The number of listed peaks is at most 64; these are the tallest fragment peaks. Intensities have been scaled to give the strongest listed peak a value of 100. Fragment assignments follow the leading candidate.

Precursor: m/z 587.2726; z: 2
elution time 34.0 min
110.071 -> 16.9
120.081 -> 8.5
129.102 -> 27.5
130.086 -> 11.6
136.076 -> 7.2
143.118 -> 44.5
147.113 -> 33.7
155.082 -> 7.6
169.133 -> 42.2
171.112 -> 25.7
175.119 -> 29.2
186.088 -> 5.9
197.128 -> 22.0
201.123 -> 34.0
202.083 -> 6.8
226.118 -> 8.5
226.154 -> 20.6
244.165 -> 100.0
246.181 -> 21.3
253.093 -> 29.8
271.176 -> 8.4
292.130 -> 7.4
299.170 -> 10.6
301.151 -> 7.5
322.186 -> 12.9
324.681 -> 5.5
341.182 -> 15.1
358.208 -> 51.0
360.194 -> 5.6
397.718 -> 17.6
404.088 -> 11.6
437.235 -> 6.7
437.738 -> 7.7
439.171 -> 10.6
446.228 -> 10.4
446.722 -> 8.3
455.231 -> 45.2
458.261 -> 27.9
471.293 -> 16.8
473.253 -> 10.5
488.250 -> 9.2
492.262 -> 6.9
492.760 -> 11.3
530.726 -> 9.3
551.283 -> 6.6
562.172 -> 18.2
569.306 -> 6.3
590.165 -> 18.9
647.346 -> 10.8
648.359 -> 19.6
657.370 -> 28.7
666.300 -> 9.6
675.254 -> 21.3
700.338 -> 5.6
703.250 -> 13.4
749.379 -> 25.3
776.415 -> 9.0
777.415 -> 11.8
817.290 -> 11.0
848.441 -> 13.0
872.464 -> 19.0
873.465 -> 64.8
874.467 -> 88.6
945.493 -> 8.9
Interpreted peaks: 147.113 = y1 +K | 244.165 = y2 +P | 358.208 = y3 +N | 471.293 = y4 +L | 657.370 = y5 +W | 397.718 = y6^2+ +H | 455.231 = y7^2+ +D | 530.726 = y8^2+ +C(+47.98) | 703.250 = b5 | 129.102 = y1-H2O | 130.086 = y1-NH3 | 226.154 = y2-H2O | 341.182 = y3-NH3 | 446.228 = y7-H2O^2+ | 446.722 = y7-NH3^2+ | 675.254 = a5 | 404.088 = C(+47.98)DH internal | 439.171 = DHW internal | 590.165 = C(+47.98)DHW internal | 110.071 = H immonium
Candidates:
* LC(+47.98)DHWLNPK, probability 0.90
Mods: trioxidation on C2
Theoretical neutral mass: 1172.5284 Da
Error: +1.9 ppm
Intensity explained: 39%
Bonds covered: 8 of 8
Order not shown by the fragments: none

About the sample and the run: Enzyme used for proteolysis: trypsin. Instrument used: Q Exactive. Fragmentation used: HCD.